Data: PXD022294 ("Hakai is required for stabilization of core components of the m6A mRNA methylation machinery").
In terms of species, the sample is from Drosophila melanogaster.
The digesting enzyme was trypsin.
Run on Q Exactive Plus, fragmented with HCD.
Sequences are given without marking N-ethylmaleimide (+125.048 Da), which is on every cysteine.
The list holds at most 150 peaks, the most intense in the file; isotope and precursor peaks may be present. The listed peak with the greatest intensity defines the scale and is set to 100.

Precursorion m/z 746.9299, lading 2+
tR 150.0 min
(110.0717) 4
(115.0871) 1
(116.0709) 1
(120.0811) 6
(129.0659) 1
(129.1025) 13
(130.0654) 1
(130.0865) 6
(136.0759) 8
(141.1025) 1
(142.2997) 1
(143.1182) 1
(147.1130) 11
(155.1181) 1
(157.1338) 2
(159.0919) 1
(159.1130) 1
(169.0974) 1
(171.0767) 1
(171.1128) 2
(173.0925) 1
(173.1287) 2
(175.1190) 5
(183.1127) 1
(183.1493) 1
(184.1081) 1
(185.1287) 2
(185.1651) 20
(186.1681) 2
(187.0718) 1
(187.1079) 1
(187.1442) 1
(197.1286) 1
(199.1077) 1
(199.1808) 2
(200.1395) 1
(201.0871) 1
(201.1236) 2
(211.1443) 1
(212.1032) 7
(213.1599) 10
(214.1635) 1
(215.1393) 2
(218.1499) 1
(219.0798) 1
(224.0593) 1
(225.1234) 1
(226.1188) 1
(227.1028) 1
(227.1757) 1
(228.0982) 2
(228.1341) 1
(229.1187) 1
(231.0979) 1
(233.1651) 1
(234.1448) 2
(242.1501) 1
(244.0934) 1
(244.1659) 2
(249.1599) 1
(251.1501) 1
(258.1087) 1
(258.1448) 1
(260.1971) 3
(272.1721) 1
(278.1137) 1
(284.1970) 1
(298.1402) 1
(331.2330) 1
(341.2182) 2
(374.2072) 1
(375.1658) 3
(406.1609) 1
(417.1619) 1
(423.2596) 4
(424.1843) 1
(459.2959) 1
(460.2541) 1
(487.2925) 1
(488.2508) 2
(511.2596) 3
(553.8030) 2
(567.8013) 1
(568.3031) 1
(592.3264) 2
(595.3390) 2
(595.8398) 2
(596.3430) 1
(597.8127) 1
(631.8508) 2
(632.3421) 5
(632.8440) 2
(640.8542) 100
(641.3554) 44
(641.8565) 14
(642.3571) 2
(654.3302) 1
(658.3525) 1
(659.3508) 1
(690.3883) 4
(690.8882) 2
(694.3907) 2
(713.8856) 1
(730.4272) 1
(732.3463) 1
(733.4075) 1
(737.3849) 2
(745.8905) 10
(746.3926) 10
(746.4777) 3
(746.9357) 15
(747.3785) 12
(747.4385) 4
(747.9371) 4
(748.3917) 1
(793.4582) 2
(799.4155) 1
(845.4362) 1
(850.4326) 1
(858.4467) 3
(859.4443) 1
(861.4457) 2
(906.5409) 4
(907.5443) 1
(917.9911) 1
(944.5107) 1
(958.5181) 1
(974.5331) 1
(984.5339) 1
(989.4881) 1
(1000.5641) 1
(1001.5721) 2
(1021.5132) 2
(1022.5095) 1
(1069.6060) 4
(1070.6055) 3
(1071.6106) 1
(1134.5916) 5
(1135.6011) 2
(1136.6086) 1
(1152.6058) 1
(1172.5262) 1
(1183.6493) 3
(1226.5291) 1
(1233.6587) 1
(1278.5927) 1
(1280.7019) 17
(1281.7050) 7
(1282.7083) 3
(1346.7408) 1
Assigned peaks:
y1 +K	147.1130
y2 +L	260.1971
y3 +Y	423.2596
y5 +RD	694.3907
y6 +V	793.4582
y7 +L	906.5409
y8 +Y	1069.6060
y9 +N	1183.6493
y9^2	592.3264
y10 +P	1280.7019
y10^2	640.8542
y11^2 +V	690.3883
b2 +LV	213.1599
b10	1233.6587
b11 +L	1346.7408
y1-H2O	129.1025
y1-NH3	130.0865
y10-H2O^2	631.8508
y10-NH3^2	632.3421
a2	185.1651
precursor^2	746.9357
int(PN-CO)	184.1081
int(VP)	197.1286
int(PN)	212.1032
int(NY)	278.1137
int(PNY)	375.1658
int(PNYL)	488.2508
immonium Y	136.0759
a2+i	186.1681
b2+i	214.1635
y10-NH3^2+i	632.8440
y10^2+i	641.3554
y10^2+2i	641.8565
y10^2+3i	642.3571
y11^2+i	690.8882
precursor^2+i	747.4385
precursor^2+2i	747.9371
y7+i	907.5443
y8+i	1070.6055
y8+2i	1071.6106
y10+i	1281.7050
y10+2i	1282.7083
Candidate sequences:
1) LVPNYLVRDYLK (confident)
Modified residues: none; Monoisotopic mass: 1491.8449 Da; Error: +0.2 ppm; Bonds covered: 10 of 11; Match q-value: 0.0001